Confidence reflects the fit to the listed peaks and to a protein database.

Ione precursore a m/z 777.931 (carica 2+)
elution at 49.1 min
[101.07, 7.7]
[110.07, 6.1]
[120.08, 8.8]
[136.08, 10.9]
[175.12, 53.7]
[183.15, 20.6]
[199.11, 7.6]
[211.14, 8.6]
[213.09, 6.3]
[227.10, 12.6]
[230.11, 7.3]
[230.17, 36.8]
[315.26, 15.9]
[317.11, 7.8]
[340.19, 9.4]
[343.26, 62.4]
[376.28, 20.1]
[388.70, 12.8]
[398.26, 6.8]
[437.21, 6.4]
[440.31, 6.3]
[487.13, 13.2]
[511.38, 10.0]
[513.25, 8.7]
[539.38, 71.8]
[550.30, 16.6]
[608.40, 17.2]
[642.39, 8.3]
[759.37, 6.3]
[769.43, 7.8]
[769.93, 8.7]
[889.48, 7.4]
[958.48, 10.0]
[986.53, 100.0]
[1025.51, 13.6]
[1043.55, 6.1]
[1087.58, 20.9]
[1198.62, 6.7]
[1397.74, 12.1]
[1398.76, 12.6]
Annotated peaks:
ion	m/z
y1 +R	175.12
p-NH3^2	769.43
F immonium	120.08
intact tag	230.17
p-NH3^2 M+1	769.93
Assignment: (+229.16)-SNVNFVTEIFR
Confidence in the match: weak, 60%
Lower-ranked matches: other - weak, 40%
Observed mass: 1553.847 Da

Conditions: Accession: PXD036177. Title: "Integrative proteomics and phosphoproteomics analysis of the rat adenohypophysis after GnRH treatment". This sample is of Rattus norvegicus origin. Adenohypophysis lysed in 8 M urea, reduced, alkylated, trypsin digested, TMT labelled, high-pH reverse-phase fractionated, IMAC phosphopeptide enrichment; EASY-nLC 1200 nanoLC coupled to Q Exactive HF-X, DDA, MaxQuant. Recorded for this sample: material: adenohypophysis; multiplexed conditions: negative control and GnRH (gonadorelin) treated. Protease used: trypsin. Fragmentation = HCD.